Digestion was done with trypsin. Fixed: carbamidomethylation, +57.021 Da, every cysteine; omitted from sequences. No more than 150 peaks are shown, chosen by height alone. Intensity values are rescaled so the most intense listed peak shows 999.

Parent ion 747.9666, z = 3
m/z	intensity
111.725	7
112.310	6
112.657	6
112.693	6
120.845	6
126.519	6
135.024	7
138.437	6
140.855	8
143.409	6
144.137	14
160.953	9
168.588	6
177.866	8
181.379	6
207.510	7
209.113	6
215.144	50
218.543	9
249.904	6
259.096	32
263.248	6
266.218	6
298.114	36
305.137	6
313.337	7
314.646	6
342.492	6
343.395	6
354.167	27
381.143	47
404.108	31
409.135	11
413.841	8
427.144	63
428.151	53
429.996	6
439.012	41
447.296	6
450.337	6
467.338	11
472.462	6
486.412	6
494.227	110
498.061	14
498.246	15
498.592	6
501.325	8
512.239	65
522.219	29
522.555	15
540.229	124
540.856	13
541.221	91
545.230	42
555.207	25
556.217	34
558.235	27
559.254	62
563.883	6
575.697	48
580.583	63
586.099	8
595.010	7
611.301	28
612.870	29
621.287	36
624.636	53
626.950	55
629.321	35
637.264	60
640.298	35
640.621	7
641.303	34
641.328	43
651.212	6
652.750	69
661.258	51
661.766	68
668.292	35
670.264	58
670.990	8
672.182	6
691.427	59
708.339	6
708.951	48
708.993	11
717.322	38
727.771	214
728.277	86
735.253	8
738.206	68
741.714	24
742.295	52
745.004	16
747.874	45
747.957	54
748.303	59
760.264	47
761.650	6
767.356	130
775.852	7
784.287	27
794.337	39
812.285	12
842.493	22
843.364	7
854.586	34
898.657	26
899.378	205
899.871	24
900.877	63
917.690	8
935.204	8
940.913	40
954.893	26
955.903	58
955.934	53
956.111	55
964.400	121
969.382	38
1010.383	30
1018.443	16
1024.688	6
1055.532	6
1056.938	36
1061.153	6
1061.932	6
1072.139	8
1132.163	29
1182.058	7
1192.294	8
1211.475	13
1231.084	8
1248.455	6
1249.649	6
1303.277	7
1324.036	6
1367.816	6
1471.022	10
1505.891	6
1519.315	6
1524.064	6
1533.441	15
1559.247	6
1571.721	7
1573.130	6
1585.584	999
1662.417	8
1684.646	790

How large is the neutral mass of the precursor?
2240.878 Da, obtained as 3 × (m/z − 1.00728).

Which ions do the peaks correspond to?
427.14 is b4-H2O, 540.23 is b5-H2O, 541.22 is y7²⁺, 555.21 is y3, 558.24 is b5, 661.26 is y9-H2O²⁺, 661.77 is y9-H2O²⁺ isotope, 668.29 is y4, 670.26 is y9²⁺, 727.77 is y10²⁺, 728.28 is y10²⁺ isotope, 742.30 is precursor-NH3³⁺, 767.36 is y5, 784.29 is y11-H2O²⁺, 899.38 is y13²⁺, 954.89 is y14-H2O²⁺, 1010.38 is y6, 1056.94 is y16²⁺, 1585.58 is y11, 1684.65 is y12

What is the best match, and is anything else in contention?
EGEELVMDEEAY(+79.97)VLY(+79.97)HR - 0.99